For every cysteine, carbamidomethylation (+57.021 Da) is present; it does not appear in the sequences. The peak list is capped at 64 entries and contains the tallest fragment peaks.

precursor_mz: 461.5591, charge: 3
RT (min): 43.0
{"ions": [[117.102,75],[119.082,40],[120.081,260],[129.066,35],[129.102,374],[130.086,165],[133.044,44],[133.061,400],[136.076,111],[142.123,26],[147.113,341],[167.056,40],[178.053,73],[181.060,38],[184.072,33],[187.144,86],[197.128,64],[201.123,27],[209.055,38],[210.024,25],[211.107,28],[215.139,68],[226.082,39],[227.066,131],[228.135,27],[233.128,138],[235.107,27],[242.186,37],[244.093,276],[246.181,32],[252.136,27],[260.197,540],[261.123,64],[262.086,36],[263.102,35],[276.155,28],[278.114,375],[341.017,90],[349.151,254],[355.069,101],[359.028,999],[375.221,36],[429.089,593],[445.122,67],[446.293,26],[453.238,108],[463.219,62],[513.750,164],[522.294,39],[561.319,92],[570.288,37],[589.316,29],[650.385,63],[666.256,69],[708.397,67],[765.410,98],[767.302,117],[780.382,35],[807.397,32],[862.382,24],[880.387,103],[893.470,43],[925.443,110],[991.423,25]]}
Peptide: DQLTCN[Deamidated]KFDLK, 99%
Precursor mass error: +0.5 ppm; Protein's organism: Homo sapiens
Identified fragments:
120.081	immonium F
129.102	y1-H2O
130.086	y1-NH3
133.044	immonium C(cam)
147.113	y1
226.082	b2-H2O
227.066	b2-NH3
242.186	y2-H2O
244.093	b2
260.197	y2
375.221	y3
463.219	y7++
513.750	y8++
522.294	y4
570.288	y9++
650.385	y5
765.410	y6
925.443	y7
991.423	b8-NH3

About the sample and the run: The biological source of the sample is Homo sapiens. Experimental condition: material: depleted plasma; treatment: adalimumab; clinical group: axial spondyloarthritis, responder. Peptides were generated by digestion with trypsin. Acquisition was done on Q Exactive HF.